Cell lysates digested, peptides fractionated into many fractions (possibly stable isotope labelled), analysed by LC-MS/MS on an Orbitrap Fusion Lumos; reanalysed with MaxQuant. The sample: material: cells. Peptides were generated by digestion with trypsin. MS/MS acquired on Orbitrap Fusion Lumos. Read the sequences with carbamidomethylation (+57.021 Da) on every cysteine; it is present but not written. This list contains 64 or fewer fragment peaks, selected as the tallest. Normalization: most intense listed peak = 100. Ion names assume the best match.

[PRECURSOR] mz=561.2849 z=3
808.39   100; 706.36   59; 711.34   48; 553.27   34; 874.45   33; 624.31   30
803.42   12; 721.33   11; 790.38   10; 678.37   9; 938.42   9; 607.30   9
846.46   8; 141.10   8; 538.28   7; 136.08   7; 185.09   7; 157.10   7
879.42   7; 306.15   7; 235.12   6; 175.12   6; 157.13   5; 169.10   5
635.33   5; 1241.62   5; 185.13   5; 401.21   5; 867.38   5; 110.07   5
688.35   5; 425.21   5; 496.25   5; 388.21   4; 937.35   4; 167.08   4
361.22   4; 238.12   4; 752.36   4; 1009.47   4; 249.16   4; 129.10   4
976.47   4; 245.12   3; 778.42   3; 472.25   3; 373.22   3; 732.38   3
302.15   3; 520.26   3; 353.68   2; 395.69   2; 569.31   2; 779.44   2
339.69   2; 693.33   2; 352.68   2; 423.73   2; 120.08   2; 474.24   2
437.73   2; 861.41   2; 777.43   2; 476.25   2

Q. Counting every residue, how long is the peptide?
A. The peptide is 17 residues long.

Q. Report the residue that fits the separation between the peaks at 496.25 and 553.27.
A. A residue mass of 57.02, that of glycine (G), matches the observed gap of 57.02.

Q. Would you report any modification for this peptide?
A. No modifications to list.

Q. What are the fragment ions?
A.
175.12  y1 +R
425.21  y3 +YS
496.25  y4 +A
553.27  y5 +G
624.31  y6 +A
711.34  y7 +S
808.39  y8 +P
879.42  y9 +A
976.47  y10 +P
538.28  y11++ +V
169.10  b2 +AP
306.15  b3 +H
607.30  b6 +PFG
706.36  b7 +V
353.68  b7++
803.42  b8 +P
874.45  b9 +A
437.73  b9++
245.12  y2-NH3
693.33  y7-H2O
790.38  y8-H2O
395.69  y8-H2O++
861.41  y9-H2O
688.35  b7-H2O
141.10  a2
678.37  a7
846.46  a9
129.10  internal-GV-CO
157.10  internal-GV
167.08  internal-PS-H2O
185.09  internal-PS
235.12  internal-PH
302.15  internal-PFG
569.31  internal-PFGVPA
635.33  internal-PHPFGV
110.07  Imm-H
120.08  Imm-F
136.08  Imm-Y

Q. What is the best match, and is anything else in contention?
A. APHPFGVPAPSAGAYSR
Conf.: almost certain, 99%